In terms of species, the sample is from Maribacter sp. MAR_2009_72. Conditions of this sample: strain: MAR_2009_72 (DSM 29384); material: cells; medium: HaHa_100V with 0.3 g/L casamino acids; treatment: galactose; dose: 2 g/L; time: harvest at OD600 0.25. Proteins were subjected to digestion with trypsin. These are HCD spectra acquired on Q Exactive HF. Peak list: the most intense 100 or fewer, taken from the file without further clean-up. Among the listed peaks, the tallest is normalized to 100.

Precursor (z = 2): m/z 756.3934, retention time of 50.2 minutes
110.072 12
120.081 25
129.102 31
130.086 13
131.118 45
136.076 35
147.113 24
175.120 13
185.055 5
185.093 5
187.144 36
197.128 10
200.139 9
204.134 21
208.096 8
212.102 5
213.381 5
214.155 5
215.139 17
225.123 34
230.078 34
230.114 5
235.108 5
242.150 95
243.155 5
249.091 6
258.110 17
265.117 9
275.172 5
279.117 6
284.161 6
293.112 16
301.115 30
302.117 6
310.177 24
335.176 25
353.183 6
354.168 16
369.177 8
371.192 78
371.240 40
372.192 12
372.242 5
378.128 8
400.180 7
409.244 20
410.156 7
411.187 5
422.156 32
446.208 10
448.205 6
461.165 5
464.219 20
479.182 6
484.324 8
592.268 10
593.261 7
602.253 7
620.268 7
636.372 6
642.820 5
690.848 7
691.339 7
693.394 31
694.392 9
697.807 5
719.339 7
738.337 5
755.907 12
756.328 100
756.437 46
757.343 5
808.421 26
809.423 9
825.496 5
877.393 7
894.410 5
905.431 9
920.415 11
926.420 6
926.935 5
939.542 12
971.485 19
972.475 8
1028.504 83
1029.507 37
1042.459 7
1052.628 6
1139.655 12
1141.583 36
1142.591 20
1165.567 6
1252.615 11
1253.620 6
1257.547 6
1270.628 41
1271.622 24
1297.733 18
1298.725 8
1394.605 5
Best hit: LQEIGYDGGGIVYK (confidence 99%)
PTMs: none; Formula: C69H106N16O22; Calculated monoisotopic mass: 1510.7668 Da; Error: +3.6 ppm; Bonds covered: 10 of 13; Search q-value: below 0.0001; Neutral mass: 1510.772 Da; Residues the ladder does not order: L1-Q2, G9-I11
What each peak is: 129.102: y1-H2O, 130.086: y1-NH3, 136.076: imm Y, 147.113: y1, 214.155: a2, 225.123: b2-NH3, 230.078: internal DGG, 230.114: internal QE-CO, 242.150: b2, 243.155: b2 M+1, 258.110: internal QE, 310.177: y2, 353.183: b3-H2O, 354.168: b3-NH3, 371.192: b3, 372.192: b3 M+1, 409.244: y3, 636.372: y6, 690.848: y13-H2O++, 691.339: y13-NH3++, 693.394: y7, 694.392: y7 M+1, 808.421: y8, 809.423: y8 M+1, 971.485: y9, 1028.504: y10, 1029.507: y10 M+1, 1141.583: y11, 1142.591: y11 M+1, 1252.615: y12-H2O, 1253.620: y12-H2O M+1, 1270.628: y12, 1271.622: y12 M+1
Apparently also in the isolation window: TISASLNNNIIPVR/2 at m/z 756.43, with 175.120: y1, 215.139: b2, 371.240: y3, 484.324: y4, 825.496: y7, 939.542: y8, 1052.628: y9, 1139.655: y10